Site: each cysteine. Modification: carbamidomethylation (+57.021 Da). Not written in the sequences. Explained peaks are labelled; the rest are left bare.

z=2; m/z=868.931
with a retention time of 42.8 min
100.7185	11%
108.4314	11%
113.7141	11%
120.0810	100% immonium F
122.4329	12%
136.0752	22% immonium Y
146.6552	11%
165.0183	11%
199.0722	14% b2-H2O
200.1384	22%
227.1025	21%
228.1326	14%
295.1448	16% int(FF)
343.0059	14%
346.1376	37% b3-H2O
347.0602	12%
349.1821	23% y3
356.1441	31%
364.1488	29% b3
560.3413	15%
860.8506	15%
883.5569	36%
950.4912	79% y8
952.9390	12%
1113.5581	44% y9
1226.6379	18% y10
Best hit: ESFFIYPIYLDSSR
Estimated probability: 0.90
Close rivals: n/a
Theoretical neutral mass: 1735.8457 Da; Intensity explained: 60%; Source protein: SRP19 protein (H312_02015, A0A059F0C7); Position in protein: 4-17; Taxon: Anncaliia algerae; Order not shown by the fragments: E1-F3, P7-D11, S12-R14

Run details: Organism of origin: Anncaliia algerae. The sample: material: purified polar tubes from germinated spores; extract: total extract: 2.5% SDS with 100 mM DTT. Proteins were digested with trypsin. Acquired on Q Exactive HF with HCD.